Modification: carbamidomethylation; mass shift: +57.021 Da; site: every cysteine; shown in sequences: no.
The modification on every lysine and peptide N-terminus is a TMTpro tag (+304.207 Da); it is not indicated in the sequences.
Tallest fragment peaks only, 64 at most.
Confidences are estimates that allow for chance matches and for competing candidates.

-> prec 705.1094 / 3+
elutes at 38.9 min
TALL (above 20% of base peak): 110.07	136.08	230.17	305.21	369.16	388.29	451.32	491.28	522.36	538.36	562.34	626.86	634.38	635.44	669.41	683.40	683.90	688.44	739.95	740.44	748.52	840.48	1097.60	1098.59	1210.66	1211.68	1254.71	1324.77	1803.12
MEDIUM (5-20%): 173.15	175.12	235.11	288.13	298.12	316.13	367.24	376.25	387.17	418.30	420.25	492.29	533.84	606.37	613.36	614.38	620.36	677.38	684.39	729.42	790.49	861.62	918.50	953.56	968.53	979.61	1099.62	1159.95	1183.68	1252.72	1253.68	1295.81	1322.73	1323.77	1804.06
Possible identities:
* ADKAEEIIIAK (0.99)
PTMs: only the fixed ones
Formula: C77[13C]21H168N16[15N]6O27
Calculated monoisotopic mass: 2112.2976 Da
Matched intensity: 40%
Cleavages seen: 8 of 10
Observed mass: 2112.306 Da
Order taken from the database: K3-E5
Marked peaks:
| m/z | ion |
|---|---|
| 305.21 | intact tag |
| 376.25 | b1 |
| 451.32 | y1 |
| 491.28 | b2 |
| 522.36 | y2 |
| 562.34 | b5^2+ |
| 626.86 | b6^2+ |
| 635.44 | y3 |
| 683.40 | b7^2+ |
| 683.90 | b7^2+ M+1 |
| 739.95 | b8^2+ |
| 748.52 | y4 |
| 861.62 | y5 |
| 1252.72 | b6 |

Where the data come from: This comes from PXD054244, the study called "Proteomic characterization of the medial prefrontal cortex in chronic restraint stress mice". The sample under study is from Mus musculus. Sample conditions: material: medial prefrontal cortex. The digestion used trypsin. The experiment used Orbitrap Fusion Lumos as its mass spectrometer.